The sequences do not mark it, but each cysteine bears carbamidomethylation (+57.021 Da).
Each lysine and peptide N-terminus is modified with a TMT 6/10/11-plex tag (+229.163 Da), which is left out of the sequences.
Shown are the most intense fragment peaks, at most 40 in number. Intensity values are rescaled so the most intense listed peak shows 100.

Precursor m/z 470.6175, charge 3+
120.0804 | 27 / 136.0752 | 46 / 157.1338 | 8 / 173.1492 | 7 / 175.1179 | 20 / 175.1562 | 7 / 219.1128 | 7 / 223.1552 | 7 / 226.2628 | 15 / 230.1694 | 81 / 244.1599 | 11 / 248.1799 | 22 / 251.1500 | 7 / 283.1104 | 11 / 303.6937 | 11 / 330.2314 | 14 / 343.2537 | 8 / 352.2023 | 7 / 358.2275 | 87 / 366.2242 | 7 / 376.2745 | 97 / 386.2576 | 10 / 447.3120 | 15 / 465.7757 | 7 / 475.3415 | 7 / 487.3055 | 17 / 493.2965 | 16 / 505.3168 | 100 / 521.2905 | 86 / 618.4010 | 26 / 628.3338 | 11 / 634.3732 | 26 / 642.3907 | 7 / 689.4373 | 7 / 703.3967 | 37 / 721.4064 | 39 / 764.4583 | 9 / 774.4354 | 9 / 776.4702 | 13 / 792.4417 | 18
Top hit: QYISAIEK
Est. probability: 99%
Mods: only the fixed ones
Calculated mass: 1408.8332 Da
Intensity explained: 76%
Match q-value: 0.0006
Protein: Coiled-coil domain-containing protein 91 (CCDC91, Q7Z6B0)
Residues: 235-242
Organism: Homo sapiens
Observed mass: 1408.831 Da
Assignments: 505.3168 y2; 376.2745 y1; 358.2275 b1; 521.2905 b2; 230.1694 whole tag; 136.0752 imm(Y); 721.4064 b4; 703.3967 b4-H2O; 618.4010 y3; 634.3732 b3; 792.4417 b5; 487.3055 y2-H2O; 493.2965 a2; 330.2314 a1; 776.4702 y5; 244.1599 y2-H2O++; 774.4354 b5-H2O; 689.4373 y4

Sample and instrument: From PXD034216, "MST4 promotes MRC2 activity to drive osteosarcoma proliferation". Material from Homo sapiens was analysed. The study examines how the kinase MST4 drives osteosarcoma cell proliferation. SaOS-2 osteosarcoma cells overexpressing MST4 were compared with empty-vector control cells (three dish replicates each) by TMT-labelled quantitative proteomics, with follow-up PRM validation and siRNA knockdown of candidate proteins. The protein sample was treated with trypsin for digestion. MS instrument: Orbitrap Fusion | fragmentation: HCD.